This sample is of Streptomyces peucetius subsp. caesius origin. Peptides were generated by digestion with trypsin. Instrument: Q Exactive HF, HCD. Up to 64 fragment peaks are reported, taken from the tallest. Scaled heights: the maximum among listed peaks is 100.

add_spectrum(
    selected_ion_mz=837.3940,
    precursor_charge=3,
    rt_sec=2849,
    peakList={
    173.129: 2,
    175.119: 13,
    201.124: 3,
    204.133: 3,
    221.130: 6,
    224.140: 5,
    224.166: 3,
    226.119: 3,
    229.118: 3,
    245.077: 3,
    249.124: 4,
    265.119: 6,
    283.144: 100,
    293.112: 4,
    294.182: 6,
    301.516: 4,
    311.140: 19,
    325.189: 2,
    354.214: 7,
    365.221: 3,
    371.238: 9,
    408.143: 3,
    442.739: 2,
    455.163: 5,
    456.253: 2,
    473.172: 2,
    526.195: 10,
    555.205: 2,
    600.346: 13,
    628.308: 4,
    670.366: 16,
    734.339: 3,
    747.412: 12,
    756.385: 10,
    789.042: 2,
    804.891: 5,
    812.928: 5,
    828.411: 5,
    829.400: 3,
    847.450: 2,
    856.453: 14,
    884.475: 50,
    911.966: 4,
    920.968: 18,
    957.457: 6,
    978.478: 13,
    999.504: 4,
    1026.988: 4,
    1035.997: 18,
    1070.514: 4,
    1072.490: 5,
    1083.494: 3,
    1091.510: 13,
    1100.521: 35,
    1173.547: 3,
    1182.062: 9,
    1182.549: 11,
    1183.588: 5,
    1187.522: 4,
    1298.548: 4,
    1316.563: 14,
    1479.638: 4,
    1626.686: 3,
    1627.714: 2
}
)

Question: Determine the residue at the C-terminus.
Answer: The residue is arginine (R).

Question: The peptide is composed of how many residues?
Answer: 21 amino acid residues.

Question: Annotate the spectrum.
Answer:
mz,ion
173.129,int SI-CO
175.119,y1
201.124,int SI
221.130,int FT-CO
226.119,int QP
245.077,int ED
249.124,int FT
265.119,int YE-CO
283.144,a2
293.112,int YE
311.140,b2
325.189,int QPV
354.214,y3-NH3
371.238,y3
408.143,int YED
442.739,y7++
456.253,int DRLA
555.205,b4
600.346,y5
670.366,y11++
747.412,y6
756.385,y13++
812.928,y14++
847.450,y15-H2O++
856.453,y15++
884.475,y7
911.966,y16-H2O++
920.968,y16++
978.478,y17++
999.504,y8
1026.988,y18-H2O++
1035.997,y18++
1091.510,y19-H2O++
1100.521,y19++
1173.547,y20-NH3++
1182.062,y20++
1626.686,b14

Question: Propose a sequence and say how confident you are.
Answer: FYEDDESIGDRLADHFTQPVR (prob. 99%)